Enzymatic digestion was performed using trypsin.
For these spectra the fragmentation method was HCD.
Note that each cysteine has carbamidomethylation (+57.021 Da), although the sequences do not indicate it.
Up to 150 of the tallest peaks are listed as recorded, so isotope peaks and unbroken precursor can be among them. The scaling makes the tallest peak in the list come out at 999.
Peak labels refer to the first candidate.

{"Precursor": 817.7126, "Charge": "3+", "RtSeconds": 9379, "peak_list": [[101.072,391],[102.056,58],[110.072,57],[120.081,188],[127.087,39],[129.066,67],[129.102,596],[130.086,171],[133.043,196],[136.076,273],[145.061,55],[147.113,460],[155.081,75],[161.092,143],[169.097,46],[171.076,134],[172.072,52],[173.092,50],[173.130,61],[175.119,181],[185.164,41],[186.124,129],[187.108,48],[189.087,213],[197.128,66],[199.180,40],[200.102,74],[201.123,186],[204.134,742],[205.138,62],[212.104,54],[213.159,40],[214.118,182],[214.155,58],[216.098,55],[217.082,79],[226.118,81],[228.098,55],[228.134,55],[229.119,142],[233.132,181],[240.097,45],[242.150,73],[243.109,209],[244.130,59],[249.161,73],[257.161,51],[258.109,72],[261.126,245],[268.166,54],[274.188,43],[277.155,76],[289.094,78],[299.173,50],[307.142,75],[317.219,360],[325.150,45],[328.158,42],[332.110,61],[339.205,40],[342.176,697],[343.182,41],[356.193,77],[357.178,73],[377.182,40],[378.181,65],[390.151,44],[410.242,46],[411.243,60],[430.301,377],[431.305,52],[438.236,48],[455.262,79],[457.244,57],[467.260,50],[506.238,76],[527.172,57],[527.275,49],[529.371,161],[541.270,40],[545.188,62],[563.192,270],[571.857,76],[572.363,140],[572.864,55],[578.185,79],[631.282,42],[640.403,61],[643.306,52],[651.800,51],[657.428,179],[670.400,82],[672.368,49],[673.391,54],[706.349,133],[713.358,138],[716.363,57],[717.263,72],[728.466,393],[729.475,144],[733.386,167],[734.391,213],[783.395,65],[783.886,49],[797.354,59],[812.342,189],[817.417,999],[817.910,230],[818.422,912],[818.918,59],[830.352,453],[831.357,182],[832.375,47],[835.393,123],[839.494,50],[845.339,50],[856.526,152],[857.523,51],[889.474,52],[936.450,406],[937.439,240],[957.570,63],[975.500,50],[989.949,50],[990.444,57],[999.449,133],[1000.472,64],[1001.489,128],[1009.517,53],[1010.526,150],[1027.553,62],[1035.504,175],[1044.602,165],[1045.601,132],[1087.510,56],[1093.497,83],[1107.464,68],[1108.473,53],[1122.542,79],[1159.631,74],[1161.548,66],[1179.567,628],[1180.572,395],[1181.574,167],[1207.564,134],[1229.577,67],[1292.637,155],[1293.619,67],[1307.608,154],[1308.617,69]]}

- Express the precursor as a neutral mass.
  Computed: 2450.116 Da. Method: (m/z − 1.00728) × 3.

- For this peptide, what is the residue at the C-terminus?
  Lysine (K)

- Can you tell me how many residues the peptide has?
  Residue count: 24.

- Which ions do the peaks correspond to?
  - y(1) +K, 147.113
- y(2) +G, 204.134
- y(3) +L, 317.219
- y(4) +L, 430.301
- y(5) +V, 529.371
- y(6) +Q, 657.428
- y(7) +A, 728.466
- y(8) +Q, 856.526
- y(9) +T, 957.570
- y(10) +S, 1044.602
- y(11) +D, 1159.631
- b(2) +TS, 189.087
- b(6), 563.192
- b(8) +PG, 717.263
- b(9) +I, 830.352
- y(1)-18, 129.102
- y(1)-17, 130.086
- y(2)-18, 186.124
- y(2)-17, 187.108
- y(6)-17, 640.403
- y(8)-17, 839.494
- b(2)-18, 171.076
- b(3)-18, 228.098
- b(6)-18, 545.188
- b(9)-18, 812.342
- a(2), 161.092
- internal PGI, 268.166
- internal AQV, 299.173
- Imm-Q, 101.072
- Imm-C(cam), 133.043
- y(2) iso1, 205.138
- y(4) iso1, 431.305
- y(7) iso1, 729.475
- b(9) iso1, 831.357
- y(8) iso1, 857.523
- y(10) iso1, 1045.601

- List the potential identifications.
  #1 TSGSDDPGICSNTDSTQAQVLLGK, confident